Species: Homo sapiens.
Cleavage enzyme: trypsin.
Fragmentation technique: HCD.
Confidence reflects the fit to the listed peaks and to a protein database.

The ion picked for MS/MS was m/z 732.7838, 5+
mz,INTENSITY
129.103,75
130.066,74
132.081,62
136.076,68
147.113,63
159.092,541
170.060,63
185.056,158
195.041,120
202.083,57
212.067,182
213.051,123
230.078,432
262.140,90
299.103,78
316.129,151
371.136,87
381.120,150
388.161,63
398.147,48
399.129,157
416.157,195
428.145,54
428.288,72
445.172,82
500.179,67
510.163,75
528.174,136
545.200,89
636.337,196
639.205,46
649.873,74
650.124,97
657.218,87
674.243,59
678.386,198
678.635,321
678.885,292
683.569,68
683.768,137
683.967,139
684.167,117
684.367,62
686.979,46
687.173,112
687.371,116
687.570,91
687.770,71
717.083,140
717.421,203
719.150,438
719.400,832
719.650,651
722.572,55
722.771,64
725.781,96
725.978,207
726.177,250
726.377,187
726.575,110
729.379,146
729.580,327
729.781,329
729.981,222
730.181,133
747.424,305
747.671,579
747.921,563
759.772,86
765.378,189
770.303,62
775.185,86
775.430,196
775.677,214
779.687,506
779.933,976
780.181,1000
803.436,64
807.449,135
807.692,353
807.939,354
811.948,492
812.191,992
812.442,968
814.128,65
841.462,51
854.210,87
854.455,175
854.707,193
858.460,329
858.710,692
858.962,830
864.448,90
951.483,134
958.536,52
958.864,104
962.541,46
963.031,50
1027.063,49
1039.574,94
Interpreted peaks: immonium W (159.092) | b2+ (230.078) | p-NH3^5 2nd isotope (729.781) | p-NH3^5 isotope (729.580) | p-NH3^5 3rd isotope (729.981) | y20+++ isotope (717.421) | y6+ (636.337) | b3+ (416.157) | y7+ (765.378) | b2-H2O+ (212.067) | b3-NH3+ (399.129) | p-NH3^5 (729.379) | y20+++ (717.083) | b4-NH3+ (528.174) | y9+ (951.483) | b2-NH3+ (213.051) | y25+++ isotope (958.864) | y8+ (864.448) | y2+ (262.140) | b4+ (545.200) | b5-NH3+ (657.218) | y21+++ (759.772) | y1-H2O+ (129.103) | immonium Y (136.076) | y22+++ (814.128) | a3+ (388.161) | y1+ (147.113) | b6-NH3+ (770.303) | b5+ (674.243) | a2+ (202.083) | y25+++ (958.536) | b3-H2O+ (398.147)
Sequence: DNWEELYNRYQGGFLISRLIKLSVEGFAVDK, good
Mods: none
Chemical formula: C168H255N43O49
Error: +1.2 ppm
Intensity explained: 22%
Backbone bonds with an ion: 14 of 30
Observed mass: 3658.883 Da